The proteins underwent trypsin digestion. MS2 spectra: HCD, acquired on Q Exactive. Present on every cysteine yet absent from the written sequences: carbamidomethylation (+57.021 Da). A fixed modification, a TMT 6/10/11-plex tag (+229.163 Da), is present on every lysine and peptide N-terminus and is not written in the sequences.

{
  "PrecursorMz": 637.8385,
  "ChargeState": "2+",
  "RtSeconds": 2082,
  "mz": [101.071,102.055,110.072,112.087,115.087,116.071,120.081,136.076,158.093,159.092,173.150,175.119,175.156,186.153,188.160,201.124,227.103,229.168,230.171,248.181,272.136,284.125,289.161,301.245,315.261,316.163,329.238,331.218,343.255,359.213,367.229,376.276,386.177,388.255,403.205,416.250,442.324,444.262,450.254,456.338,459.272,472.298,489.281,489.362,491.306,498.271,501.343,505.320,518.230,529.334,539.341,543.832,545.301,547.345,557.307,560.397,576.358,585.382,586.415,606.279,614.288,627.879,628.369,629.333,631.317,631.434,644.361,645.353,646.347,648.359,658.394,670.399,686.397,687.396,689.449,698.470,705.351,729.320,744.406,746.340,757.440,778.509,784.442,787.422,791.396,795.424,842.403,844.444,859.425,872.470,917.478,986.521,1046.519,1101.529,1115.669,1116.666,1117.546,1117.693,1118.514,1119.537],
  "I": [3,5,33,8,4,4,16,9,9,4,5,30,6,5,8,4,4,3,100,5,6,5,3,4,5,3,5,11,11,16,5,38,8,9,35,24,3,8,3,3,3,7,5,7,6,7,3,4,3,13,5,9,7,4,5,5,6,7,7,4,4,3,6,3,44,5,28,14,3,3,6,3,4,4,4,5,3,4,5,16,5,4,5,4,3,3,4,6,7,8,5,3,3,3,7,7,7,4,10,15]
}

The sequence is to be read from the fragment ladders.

Precursor m/z 637.8385 at 2+ works out to 1273.662 Da neutral mass.

y ladder, read from the C-terminal end, beginning with water plus a proton (19.018):
y1 175.119: +156.101 = R
y2 289.161: +114.042 = N
y3 403.205: +114.044 = N
y4 518.230: +115.025 = D
y5 631.317: +113.087 = L/I
y6 746.340: +115.023 = perhaps D
y7 859.425: +113.085 = L/I
Beyond the last y ion, up to the whole peptide (MH+): 415.24 = W with the terminal +229.16

Start at 1.007 (a proton) and follow the b series from the N-terminus:
b1 416.250: +415.243 = W with the terminal +229.16
b2 529.334: +113.084 = L/I
b3 644.361: +115.027 = perhaps D
b4 757.440: +113.079 = L/I
b5 872.470: +115.030 = D
b6 986.521: +114.051 = N
The last b ion falls 270.14 short of MH+ minus water, which corresponds to a gap, perhaps N + R

The steps fix WL[115.027 Da]LDNNR, where a mass stands for residues that they leave open. L stands for leucine or isoleucine, which have the same mass.

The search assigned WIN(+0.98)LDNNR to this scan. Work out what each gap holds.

N(+0.98) accounts for the 115.027 gap (calc. 115.027).
Whole peptide: calculated 1273.662 Da, measured 1273.662.

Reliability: almost certain, 99%
Ion assignments: 230.171 tag ion; 631.317 y5; 403.205 y3; 175.119 y1; 644.361 b3; 416.250 b1; 746.340 y6; 529.334 b2; 388.255 a1; 158.093 y1-NH3; 872.470 b5; 386.177 y3-NH3; 112.087 Imm-R-NH3; 859.425 y7; 272.136 y2-NH3; 757.440 b4; 729.320 y6-NH3; 842.403 y7-NH3; 159.092 Imm-W; 614.288 y5-NH3; 501.343 a2; 316.163 y5^2; 289.161 y2; 986.521 b6; 518.230 y4; 629.333 precursor-NH3^2